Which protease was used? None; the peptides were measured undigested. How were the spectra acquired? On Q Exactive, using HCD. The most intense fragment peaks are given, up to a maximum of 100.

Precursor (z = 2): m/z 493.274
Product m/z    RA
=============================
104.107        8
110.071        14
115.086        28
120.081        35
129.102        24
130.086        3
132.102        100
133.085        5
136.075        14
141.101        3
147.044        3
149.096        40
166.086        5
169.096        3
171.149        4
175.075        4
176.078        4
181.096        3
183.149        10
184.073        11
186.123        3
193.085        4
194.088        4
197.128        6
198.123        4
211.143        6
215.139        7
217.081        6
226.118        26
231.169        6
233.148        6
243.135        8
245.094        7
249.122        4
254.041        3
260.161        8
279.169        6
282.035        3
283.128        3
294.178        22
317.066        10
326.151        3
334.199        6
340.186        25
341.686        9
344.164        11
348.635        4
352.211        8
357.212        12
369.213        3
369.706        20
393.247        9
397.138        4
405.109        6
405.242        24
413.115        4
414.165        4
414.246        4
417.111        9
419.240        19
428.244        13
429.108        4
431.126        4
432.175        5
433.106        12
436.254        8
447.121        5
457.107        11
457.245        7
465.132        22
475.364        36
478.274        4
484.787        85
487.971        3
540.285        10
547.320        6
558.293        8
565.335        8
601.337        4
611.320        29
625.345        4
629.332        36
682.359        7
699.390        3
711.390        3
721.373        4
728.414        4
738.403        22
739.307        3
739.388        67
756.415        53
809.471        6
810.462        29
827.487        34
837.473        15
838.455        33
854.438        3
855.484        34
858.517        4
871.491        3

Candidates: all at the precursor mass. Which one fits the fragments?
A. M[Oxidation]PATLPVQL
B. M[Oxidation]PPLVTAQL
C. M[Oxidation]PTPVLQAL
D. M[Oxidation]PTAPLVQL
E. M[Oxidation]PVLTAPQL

Chosen: E (M[Oxidation]PVLTAPQL). Matched b and y ions: 4 for A, 4 for B, 3 for C, 4 for D and 10 for E.

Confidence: 0.99
Marked peaks: 132.102 is y1, 181.096 is b2-CH4SO, 243.135 is y2-NH3, 245.094 is b2, 260.161 is y2, 326.151 is b3-H2O, 340.186 is y3-NH3, 344.164 is b3, 357.212 is y3, 393.247 is b4-CH4SO, 428.244 is y4, 457.245 is b4, 540.285 is b5-H2O, 558.293 is b5, 565.335 is b6-CH4SO, 601.337 is a6, 611.320 is b6-H2O, 625.345 is y6-NH3, 629.332 is b6, 854.438 is b8